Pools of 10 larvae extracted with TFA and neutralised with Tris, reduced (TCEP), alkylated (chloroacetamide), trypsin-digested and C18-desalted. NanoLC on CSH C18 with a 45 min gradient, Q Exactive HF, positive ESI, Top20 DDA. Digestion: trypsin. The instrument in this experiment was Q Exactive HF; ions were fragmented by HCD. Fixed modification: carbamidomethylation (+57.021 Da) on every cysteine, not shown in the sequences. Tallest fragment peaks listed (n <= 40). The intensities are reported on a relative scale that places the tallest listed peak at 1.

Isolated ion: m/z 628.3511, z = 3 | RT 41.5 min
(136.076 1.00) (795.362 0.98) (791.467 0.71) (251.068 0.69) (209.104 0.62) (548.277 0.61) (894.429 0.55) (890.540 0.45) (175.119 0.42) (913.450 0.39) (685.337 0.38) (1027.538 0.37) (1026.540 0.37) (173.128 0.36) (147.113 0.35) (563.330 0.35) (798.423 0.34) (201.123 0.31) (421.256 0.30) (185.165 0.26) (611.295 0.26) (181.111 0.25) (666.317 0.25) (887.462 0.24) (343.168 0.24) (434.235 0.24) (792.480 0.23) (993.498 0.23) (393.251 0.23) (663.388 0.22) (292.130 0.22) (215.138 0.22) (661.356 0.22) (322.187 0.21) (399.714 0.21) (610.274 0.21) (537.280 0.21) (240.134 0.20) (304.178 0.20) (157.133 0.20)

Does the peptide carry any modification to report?
None.

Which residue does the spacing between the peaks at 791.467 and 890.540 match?
Observed difference: 99.073. Matching residue: valine (V). Residue mass: 99.068.

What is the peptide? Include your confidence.
HTINAEEVVVGDIIFVK
Assignment confidence: probable

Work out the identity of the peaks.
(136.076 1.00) [?] (795.362 0.98) [b7] (791.467 0.71) [y7] (251.068 0.69) [?] (209.104 0.62) [?] (548.277 0.61) [?] (894.429 0.55) [b8] (890.540 0.45) [y8] (175.119 0.42) [?] (913.450 0.39) [?] (685.337 0.38) [?] (1027.538 0.37) [?] (1026.540 0.37) [?] (173.128 0.36) [?] (147.113 0.35) [y1] (563.330 0.35) [?] (798.423 0.34) [?] (201.123 0.31) [?] (421.256 0.30) [?] (185.165 0.26) [?] (611.295 0.26) [?] (181.111 0.25) [?] (666.317 0.25) [b6] (887.462 0.24) [?] (343.168 0.24) [?] (434.235 0.24) [?] (792.480 0.23) [?] (993.498 0.23) [b9] (393.251 0.23) [y3] (663.388 0.22) [?] (292.130 0.22) [?] (215.138 0.22) [?] (661.356 0.22) [?] (322.187 0.21) [?] (399.714 0.21) [?] (610.274 0.21) [?] (537.280 0.21) [b5] (240.134 0.20) [?] (304.178 0.20) [?] (157.133 0.20) [?]

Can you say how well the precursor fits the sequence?
Taking 628.3473 as the calculated m/z, the error equals +6.1 ppm.